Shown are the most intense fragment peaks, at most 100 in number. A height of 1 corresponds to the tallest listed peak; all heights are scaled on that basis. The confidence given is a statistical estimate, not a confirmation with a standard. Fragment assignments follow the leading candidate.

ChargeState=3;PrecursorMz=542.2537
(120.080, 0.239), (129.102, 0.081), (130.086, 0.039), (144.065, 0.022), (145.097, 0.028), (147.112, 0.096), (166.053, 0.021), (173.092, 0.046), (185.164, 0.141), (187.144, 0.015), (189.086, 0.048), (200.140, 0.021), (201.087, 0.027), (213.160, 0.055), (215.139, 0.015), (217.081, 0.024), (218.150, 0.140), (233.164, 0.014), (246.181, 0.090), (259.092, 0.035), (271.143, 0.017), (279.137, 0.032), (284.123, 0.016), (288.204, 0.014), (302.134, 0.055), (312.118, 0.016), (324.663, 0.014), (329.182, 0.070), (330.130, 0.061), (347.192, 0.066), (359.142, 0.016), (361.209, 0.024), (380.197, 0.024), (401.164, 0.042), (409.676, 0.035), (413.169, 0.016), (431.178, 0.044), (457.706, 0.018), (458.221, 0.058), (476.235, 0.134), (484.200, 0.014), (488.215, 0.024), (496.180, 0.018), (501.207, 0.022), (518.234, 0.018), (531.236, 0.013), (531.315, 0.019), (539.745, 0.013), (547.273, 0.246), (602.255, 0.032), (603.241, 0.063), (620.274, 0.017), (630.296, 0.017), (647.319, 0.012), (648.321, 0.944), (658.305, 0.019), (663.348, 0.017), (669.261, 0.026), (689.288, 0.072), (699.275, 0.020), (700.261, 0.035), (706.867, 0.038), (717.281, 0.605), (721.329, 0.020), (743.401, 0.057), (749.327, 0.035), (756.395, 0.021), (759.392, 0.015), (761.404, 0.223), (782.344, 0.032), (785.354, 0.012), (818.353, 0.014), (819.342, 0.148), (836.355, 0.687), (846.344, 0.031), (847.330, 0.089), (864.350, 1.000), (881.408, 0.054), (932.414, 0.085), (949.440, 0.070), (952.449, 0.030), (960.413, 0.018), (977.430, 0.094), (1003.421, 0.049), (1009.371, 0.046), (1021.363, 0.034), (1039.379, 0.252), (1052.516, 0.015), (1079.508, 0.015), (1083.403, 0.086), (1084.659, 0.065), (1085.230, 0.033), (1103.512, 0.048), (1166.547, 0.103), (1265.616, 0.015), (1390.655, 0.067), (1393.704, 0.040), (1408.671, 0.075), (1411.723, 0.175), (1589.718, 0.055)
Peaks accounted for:
* 864.35 = b7
* 648.32 = y6
* 836.36 = a7
* 717.28 = b6
* 547.27 = y5
* 120.08 = imm(F)
* 761.40 = y7
* 218.15 = y2
* 476.24 = y4
* 147.11 = y1
* 977.43 = b8
* 847.33 = b7-NH3
* 129.10 = y1-H2O
* 1408.67 = y12
* 689.29 = a6
* 329.18 = y3-H2O
* 949.44 = a8
* 1390.66 = y12-H2O
* 347.19 = y3
* 603.24 = b5
* 330.13 = AEE internal
* 458.22 = y4-H2O
* 743.40 = y7-H2O
* 302.13 = TAE internal
* 189.09 = a2
* 173.09 = TA internal
* 431.18 = TAEE internal
* 401.16 = AEEA internal
* 130.09 = y1-NH3
* 259.09 = EE internal
* 700.26 = b6-NH3
* 846.34 = b7-H2O
* 145.10 = TA-CO internal
* 201.09 = AE internal
* 217.08 = b2
* 488.22 = b4
* 501.21 = DRDN internal
* 200.14 = y2-H2O
* 699.28 = b6-H2O
* 960.41 = b8-NH3
* 312.12 = AEE-H2O internal
* 359.14 = b6++
* 284.12 = TAE-H2O internal
* 187.14 = LT-CO internal
* 215.14 = LT internal
* 324.66 = y6++
* 531.24 = b9-NH3++
* 539.75 = b9++
* 647.32 = y11++
Matches:
1) DTDRDNFLTAEEAK | 0.99
Error: +1.0 ppm | Intensity explained: 72% | Backbone bonds with an ion: 12 of 13 | Species: Staphylococcus aureus | Order taken from the database: D1-T2
Likely co-fragmented peptide: IVSGGTDNHLVAVDVK (3+), giving b2 213.16, y2 246.18, y3 361.21, y5 531.32, b9 881.41, y14 1411.72

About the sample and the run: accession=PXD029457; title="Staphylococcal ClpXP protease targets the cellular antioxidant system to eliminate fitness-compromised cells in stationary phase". Sample: Staphylococcus aureus. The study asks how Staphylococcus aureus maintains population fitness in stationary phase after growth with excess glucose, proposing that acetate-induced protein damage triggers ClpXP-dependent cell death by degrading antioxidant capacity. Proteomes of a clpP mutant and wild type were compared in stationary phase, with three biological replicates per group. The peptides come from proteins digested with trypsin. The spectra were recorded on Orbitrap Fusion Lumos.